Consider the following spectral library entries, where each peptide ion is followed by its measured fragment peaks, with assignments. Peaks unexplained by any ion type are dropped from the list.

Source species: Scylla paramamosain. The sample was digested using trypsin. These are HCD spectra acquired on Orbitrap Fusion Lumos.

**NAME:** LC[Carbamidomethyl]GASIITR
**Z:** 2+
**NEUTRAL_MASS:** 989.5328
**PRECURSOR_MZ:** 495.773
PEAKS
133.0430 (9) [immonium C(cam)]
158.0923 (3) [y1-NH3]
173.1284 (2) [internal SI-CO]
175.1189 (16) [y1]
183.1127 (3) [internal SI-H2O]
190.0644 (2) [internal C[Carbamidomethyl]G-CO]
201.1232 (3) [internal SI]
216.0978 (4) [internal GAS]
218.0593 (9) [internal C[Carbamidomethyl]G]
246.1269 (7) [a2]
259.1400 (8) [y2-NH3]
274.1219 (6) [b2]
276.1666 (7) [y2]
289.0964 (8) [internal C[Carbamidomethyl]GA]
329.1818 (6) [internal GASI]
331.1432 (4) [b3]
372.2241 (6) [y3-NH3]
376.1284 (2) [internal C[Carbamidomethyl]GAS]
389.2506 (12) [y3]
430.2263 (4) [y8-H2O++]
502.3341 (9) [y4]
589.3661 (26) [y5]
660.4031 (18) [y6]
699.4142 (5) [y7-H2O]
700.3978 (3) [y7-NH3]
717.4243 (100) [y7]
877.4550 (38) [y8]
Match confidence: 0.99

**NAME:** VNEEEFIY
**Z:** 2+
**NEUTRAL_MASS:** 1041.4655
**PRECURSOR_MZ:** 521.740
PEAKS
102.0551 (8) [immonium E]
120.0809 (62) [immonium F]
136.0757 (90) [immonium Y]
182.0811 (100) [y1]
214.1186 (18) [b2]
226.0823 (6) [internal NE-H2O]
241.0820 (16) [internal EE-H2O]
244.0928 (30) [internal NE]
249.1235 (6) [internal EF-CO]
259.0926 (25) [internal EE]
277.1185 (13) [internal EF]
295.1653 (6) [y2]
326.1346 (7) [b3-NH3]
343.1612 (14) [b3]
355.1248 (6) [internal NEE-H2O]
370.1245 (10) [internal EEE-H2O]
373.1355 (23) [internal NEE]
388.1350 (12) [internal EEE]
388.1511 (7) [internal EEF-H2O]
406.1610 (12) [internal EEF]
455.1769 (6) [b4-NH3]
472.2031 (9) [b4]
502.1772 (22) [internal NEEE]
601.2439 (6) [b5]
Match confidence: 0.99